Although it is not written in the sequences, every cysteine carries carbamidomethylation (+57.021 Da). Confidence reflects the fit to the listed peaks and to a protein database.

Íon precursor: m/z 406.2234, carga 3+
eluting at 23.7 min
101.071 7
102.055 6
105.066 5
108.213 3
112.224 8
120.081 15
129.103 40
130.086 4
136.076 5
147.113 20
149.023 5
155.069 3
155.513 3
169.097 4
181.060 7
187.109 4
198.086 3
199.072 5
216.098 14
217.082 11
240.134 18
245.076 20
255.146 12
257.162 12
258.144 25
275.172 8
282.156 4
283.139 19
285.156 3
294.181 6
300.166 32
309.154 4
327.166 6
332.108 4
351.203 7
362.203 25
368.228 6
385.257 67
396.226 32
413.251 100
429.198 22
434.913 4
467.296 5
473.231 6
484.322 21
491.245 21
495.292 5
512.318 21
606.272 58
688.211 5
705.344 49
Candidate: KGNIVVDESQK
How sure: secure
Modifications: none
Chemical formula: C51H89N15O19
Theoretical neutral mass: 1215.6459 Da
Explained intensity: 81%
Bonds covered: 8 of 10
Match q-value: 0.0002
Ions assigned: immonium Q at 101.07 | immonium E at 102.06 | y1-H2O at 129.10 | y1-NH3 at 130.09 | y1 at 147.11 | b2-NH3 at 169.10 | int SQ-H2O at 198.09 | int ES-H2O at 199.07 | int SQ at 216.10 | int ES at 217.08 | int DE at 245.08 | y2-H2O at 257.16 | y2-NH3 at 258.14 | y2 at 275.17 | b3-H2O at 282.16 | b3-NH3 at 283.14 | int GNI at 285.16 | b3 at 300.17 | int DES at 332.11 | y3 at 362.20 | a4 at 385.26 | b4-NH3 at 396.23 | b4 at 413.25 | y4-H2O at 473.23 | a5 at 484.32 | y4 at 491.25 | b5-NH3 at 495.29 | b5 at 512.32 | y5 at 606.27 | y6 at 705.34

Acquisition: Proteolysis: trypsin. The instrument in this experiment was Q Exactive.